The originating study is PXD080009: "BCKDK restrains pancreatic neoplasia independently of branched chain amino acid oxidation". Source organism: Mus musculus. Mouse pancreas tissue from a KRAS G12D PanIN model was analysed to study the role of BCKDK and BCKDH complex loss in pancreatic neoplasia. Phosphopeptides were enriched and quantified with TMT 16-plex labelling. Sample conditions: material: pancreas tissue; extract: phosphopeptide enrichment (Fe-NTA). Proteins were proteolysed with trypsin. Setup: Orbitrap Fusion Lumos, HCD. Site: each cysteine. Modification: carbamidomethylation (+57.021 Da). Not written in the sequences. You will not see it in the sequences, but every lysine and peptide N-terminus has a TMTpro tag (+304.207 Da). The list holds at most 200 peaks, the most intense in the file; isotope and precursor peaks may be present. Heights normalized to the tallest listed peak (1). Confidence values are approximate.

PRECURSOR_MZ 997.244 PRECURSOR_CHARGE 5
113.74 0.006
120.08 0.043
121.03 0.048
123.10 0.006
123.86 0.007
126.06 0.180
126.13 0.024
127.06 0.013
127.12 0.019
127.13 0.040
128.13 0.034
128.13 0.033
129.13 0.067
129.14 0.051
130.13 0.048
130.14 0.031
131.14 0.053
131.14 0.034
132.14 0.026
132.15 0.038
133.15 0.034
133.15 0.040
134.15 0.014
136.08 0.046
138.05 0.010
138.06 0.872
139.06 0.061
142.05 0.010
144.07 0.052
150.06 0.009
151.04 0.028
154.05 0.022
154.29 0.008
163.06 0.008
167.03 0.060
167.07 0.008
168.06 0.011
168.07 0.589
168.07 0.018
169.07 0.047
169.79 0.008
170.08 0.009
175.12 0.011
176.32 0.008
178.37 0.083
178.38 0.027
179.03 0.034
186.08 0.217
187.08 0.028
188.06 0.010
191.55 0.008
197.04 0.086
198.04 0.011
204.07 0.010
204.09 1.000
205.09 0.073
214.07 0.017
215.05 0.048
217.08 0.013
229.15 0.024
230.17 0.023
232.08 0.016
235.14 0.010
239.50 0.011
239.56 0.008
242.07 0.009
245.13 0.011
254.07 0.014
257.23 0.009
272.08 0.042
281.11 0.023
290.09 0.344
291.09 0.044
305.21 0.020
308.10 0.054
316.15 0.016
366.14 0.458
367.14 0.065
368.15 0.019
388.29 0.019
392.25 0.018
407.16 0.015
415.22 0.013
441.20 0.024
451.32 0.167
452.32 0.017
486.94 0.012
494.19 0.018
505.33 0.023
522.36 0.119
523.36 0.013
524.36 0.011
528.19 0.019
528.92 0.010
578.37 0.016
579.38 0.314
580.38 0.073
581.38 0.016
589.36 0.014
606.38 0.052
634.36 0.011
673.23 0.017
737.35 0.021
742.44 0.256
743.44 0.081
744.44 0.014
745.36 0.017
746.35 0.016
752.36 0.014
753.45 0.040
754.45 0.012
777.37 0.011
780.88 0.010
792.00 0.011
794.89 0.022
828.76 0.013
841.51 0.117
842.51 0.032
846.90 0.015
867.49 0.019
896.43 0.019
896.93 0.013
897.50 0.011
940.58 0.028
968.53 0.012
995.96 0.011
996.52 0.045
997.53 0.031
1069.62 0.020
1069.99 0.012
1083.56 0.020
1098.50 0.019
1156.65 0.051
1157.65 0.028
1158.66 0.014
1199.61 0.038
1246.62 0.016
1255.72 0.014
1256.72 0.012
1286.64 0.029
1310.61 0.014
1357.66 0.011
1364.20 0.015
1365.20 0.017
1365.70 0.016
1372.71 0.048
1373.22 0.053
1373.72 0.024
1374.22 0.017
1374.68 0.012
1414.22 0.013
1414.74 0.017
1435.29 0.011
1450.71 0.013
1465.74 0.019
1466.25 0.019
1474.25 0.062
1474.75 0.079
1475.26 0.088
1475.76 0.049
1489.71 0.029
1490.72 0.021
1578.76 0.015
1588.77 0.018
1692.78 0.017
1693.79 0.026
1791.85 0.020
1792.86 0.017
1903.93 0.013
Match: SLTFN[Glycan:HexNAc4Hex5NeuGc2]ESYQDVSEVVYGAK as its M+1 isotope [highly likely]
Modifications: an N-glycan of composition HexNAc4Hex5NeuGc2 on N5
Protein match: Antithrombin-III (Serpinc1, P32261)
Location: 184-202
Protein's organism: Mus musculus
Neutral mass: 4981.184 Da (M+1 peak)
Assignments: imm F (120.08), reporter (126.13), reporter (127.12), reporter (127.13), reporter (128.13), reporter (128.13), reporter (129.13), reporter (129.14), reporter (130.13), reporter (130.14), reporter (131.14), reporter (131.14), reporter (132.14), reporter (132.15), reporter (133.15), reporter (133.15), reporter (134.15), imm Y (136.08), HexNAc fragment oxonium (138.06), HexNAc fragment oxonium+i (139.06), HexNAc fragment oxonium (144.07), HexNAc-2H2O oxonium (168.07), HexNAc-2H2O oxonium+i (169.07), HexNAc-H2O oxonium (186.08), HexNAc-H2O oxonium+i (187.08), HexNAc oxonium (204.09), HexNAc oxonium+i (205.09), internal-ES (217.08), NeuGc-H2O oxonium (290.09), NeuGc-H2O oxonium+i (291.09), whole tag (305.21), NeuGc oxonium (308.10), internal-VSE (316.15), HexHexNAc oxonium (366.14), HexHexNAc oxonium+i (367.14), HexHexNAc oxonium+2i (368.15), b1 (392.25), internal-YQD (407.16), internal-VSEV (415.22), y1 (451.32), y1+i (452.32), internal-NESY (494.19), b2 (505.33), y2 (522.36), y2+i (523.36), Hex2HexNAc oxonium (528.19), y3 (579.38), y3+i (580.38), y3+2i (581.38), b3 (606.38), y4 (742.44), y4+i (743.44), y4+2i (744.44), b4 (753.45), b4+i (754.45), y5 (841.51), y5+i (842.51), b5 (867.49), y6 (940.58), y7 (1069.62), b7 (1083.56), y8 (1156.65), y8+i (1157.65), y8+2i (1158.66), b8 (1246.62), y9 (1255.72), y9+i (1256.72), b9-17 (1357.66), Y0(2+) (1372.71), Y0(2+)+i (1373.22), Y0(2+)+2i (1373.72), Y0(2+)+3i (1374.22), b9 (1374.68), Y1(2+) (1474.25), Y1(2+)+i (1474.75), Y1(2+)+2i (1475.26), Y1(2+)+3i (1475.76), b10 (1489.71), b10+i (1490.72), b11 (1588.77), b14 (1903.93)